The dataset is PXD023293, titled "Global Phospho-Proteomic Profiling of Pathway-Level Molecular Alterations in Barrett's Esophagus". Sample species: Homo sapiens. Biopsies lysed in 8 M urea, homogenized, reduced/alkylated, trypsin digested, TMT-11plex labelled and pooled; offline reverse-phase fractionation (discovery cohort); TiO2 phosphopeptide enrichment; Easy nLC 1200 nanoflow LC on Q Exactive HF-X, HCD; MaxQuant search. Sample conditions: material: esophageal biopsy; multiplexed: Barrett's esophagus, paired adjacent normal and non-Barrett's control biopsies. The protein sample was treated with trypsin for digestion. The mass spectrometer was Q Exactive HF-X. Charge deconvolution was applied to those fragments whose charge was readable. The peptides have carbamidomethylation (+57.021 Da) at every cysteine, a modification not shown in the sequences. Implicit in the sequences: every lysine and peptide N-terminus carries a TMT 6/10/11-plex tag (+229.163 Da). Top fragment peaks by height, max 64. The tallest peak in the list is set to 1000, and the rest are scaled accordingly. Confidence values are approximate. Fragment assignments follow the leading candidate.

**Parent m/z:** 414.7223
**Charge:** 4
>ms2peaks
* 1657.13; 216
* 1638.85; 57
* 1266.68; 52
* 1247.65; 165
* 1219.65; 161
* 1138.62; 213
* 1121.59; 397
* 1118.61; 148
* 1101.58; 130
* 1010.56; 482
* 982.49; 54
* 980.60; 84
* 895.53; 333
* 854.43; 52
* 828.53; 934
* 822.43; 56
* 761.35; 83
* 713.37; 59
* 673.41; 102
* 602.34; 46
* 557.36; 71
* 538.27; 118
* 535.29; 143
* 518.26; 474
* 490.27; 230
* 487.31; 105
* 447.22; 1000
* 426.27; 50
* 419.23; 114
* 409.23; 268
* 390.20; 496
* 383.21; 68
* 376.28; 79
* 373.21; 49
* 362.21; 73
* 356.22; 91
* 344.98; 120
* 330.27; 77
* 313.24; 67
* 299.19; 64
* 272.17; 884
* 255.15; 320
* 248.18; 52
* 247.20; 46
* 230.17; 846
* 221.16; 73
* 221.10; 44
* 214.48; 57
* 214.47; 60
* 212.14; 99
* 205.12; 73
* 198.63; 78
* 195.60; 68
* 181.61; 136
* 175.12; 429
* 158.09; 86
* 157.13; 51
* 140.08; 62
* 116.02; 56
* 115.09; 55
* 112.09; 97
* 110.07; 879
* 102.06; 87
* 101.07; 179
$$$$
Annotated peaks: y1 = 175.12; y2 = 272.17; y3 = 409.23; y3^2+ = 205.12; y4 = 538.27; y5 = 895.53; y6 = 1010.56; y7 = 1138.62; y9 = 1266.68; b1 = 390.20; b2 = 447.22; b3 = 518.26; b5 = 761.35; b6 = 1118.61; b7 = 1247.65; y1-NH3 = 158.09; y2-NH3 = 255.15; y7-NH3 = 1121.59; b6-NH3 = 1101.58; a1 = 362.21; a2 = 419.23; a3 = 490.27; a7 = 1219.65; KE internal = 487.31; DKE internal = 602.34; imm(Q) = 101.07; imm(E) = 102.06; imm(H) = 110.07; imm(R-NH3) = 112.09; intact tag = 230.17
Interpretation: CGAQDKEHPR (confidence 0.99)
Modified residues: only the fixed ones | Molecular formula: C63[13C]8H116N20[15N]2O21S | Theoretical neutral mass: 1654.8615 Da | Precursor mass error: -0.9 ppm | Bond coverage: 9 of 9 | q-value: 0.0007 | From protein: Methylthioribulose-1-phosphate dehydratase (APIP, Q96GX9) | Species: Homo sapiens | Measured neutral mass: 1654.860 Da